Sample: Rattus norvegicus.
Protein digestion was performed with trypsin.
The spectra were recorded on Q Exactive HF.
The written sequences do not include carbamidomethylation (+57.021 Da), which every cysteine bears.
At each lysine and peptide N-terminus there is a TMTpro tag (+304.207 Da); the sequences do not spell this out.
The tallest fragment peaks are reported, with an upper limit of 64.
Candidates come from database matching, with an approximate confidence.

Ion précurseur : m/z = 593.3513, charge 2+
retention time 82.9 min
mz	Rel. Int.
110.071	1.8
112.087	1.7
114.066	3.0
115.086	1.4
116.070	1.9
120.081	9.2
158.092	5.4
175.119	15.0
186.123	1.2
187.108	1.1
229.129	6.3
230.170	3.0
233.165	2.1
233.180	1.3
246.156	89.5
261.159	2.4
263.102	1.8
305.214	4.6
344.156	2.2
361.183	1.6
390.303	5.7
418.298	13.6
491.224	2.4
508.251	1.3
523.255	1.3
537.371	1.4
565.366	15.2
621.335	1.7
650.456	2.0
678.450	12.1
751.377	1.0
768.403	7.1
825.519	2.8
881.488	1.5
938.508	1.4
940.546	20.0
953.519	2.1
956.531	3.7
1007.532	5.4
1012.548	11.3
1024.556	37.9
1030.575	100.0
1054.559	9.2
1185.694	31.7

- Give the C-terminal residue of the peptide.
  Arginine (R)

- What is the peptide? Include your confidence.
  1. IFIFDAR 0.99

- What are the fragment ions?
  m/z 112.09: immonium R-NH3
m/z 120.08: immonium F
m/z 158.09: y1-NH3
m/z 175.12: y1
m/z 229.13: y2-NH3
m/z 233.17: internal FI-CO
m/z 246.16: y2
m/z 261.16: internal FI
m/z 263.10: internal FD
m/z 305.21: cleaved tag
m/z 344.16: y3-NH3
m/z 361.18: y3
m/z 390.30: a1
m/z 418.30: b1
m/z 491.22: y4-NH3
m/z 508.25: y4
m/z 523.26: internal FIFD
m/z 537.37: a2
m/z 565.37: b2
m/z 621.34: y5
m/z 650.46: a3
m/z 678.45: b3
m/z 751.38: y6-NH3
m/z 768.40: y6
m/z 825.52: b4
m/z 940.55: b5
m/z 1185.69: parent

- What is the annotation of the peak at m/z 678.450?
  m/z 678.450, ion b3, the first 3 residues (IFI), charge 1+.

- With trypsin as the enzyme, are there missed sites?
  It has none.

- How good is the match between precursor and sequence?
  Error +0.2 ppm vs. calculated m/z 593.3512.

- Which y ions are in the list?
  y1, y2, y3, y4, y5 and y6.